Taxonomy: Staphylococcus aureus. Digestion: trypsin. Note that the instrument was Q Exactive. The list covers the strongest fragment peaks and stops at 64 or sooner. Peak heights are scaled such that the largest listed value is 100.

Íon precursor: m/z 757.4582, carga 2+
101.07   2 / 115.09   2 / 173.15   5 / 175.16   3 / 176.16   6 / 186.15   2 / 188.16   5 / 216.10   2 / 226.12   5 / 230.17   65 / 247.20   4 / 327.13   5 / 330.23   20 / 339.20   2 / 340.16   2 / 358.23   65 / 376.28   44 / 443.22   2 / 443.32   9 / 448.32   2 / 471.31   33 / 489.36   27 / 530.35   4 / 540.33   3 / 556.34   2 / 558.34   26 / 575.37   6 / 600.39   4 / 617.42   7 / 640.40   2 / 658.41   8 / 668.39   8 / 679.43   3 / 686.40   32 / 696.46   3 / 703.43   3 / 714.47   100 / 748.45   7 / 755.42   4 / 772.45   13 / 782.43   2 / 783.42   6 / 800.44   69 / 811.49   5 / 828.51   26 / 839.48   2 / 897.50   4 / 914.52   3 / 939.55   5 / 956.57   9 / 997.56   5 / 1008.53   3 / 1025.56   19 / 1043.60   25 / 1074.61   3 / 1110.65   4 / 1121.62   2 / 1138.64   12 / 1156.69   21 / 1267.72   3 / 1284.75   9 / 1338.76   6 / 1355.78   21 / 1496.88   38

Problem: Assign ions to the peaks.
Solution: {"376.28": "y1 +K(tmt)", "489.36": "y2 +L", "617.42": "y3 +Q", "714.47": "y4 +P", "828.51": "y5 +N", "956.57": "y6 +Q", "1043.60": "y7 +S", "1156.69": "y8 +L", "358.23": "b1 +(tmt)-Q", "471.31": "b2 +L", "558.34": "b3 +S", "686.40": "b4 +Q", "800.44": "b5 +N", "897.50": "b6 +P", "1025.56": "b7 +Q", "1138.64": "b8 +L", "600.39": "y3-NH3", "696.46": "y4-H2O", "811.49": "y5-NH3", "939.55": "y6-NH3", "540.33": "b3-H2O", "668.39": "b4-H2O", "782.43": "b5-H2O", "783.42": "b5-NH3", "1008.53": "b7-NH3", "1121.62": "b8-NH3", "330.23": "a1", "443.32": "a2", "530.35": "a3", "658.41": "a4", "772.45": "a5", "997.56": "a7", "1110.65": "a8", "748.45": "precursor-H2O^2", "216.10": "internal SQ", "226.12": "internal PQ", "339.20": "internal PQL", "340.16": "internal QNP", "443.22": "internal LSQN", "101.07": "Imm-Q", "230.17": "intact tag"}

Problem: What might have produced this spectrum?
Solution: (tmt)-QLSQNPQLK(tmt) [confident]